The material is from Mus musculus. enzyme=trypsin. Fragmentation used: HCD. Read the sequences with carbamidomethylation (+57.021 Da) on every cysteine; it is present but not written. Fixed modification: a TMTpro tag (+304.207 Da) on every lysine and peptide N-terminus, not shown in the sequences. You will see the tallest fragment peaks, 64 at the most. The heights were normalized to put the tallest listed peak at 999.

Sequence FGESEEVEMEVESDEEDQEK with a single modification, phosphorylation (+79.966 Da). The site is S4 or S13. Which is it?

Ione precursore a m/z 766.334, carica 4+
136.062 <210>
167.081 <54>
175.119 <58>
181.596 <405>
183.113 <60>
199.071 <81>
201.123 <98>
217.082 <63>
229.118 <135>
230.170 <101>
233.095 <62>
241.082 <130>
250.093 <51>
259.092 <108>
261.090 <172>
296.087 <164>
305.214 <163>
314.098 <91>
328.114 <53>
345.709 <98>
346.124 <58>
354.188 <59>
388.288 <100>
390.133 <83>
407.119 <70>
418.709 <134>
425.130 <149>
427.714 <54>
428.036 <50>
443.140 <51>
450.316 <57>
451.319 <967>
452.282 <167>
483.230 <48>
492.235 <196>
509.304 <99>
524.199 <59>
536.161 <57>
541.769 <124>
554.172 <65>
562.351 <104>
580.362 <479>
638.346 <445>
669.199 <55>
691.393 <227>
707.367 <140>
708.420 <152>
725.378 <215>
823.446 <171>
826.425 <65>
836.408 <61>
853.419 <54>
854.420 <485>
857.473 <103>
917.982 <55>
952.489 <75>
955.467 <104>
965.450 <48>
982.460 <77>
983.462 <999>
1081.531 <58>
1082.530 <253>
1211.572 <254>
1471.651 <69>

The modification is located at S13, i.e. FGESEEVEMEVES[Phospho]DEEDQEK. b5 at 854.420, b6 at 983.462 and b8 at 1211.572 will fit S13 but will not fit S4.

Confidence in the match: 0.99
Identified fragments: y1 451.319, y2 580.362, y3 708.420, y4 823.446, y5 952.489, y6 1081.531, b1 452.282, b2 509.304, b3 638.346, b4 725.378, b5 854.420, b6 983.462, b7 1082.530, b8 1211.572, b10 1471.651, y2-H2O 562.351, y3-NH3 691.393, y3-H2O²⁺ 345.709, b4-H2O 707.367, b5-H2O 836.408, b6-H2O 965.450, a5 826.425, a6 955.467, internal ES-H2O 199.071, internal EV-CO 201.123, internal ES 217.082, internal EV 229.118, internal EM-CO 233.095, internal EE-H2O 241.082, internal EE 259.092, internal EM 261.090, internal ESE-H2O 328.114, internal ESE 346.124, internal EME 390.133, cleaved tag 305.214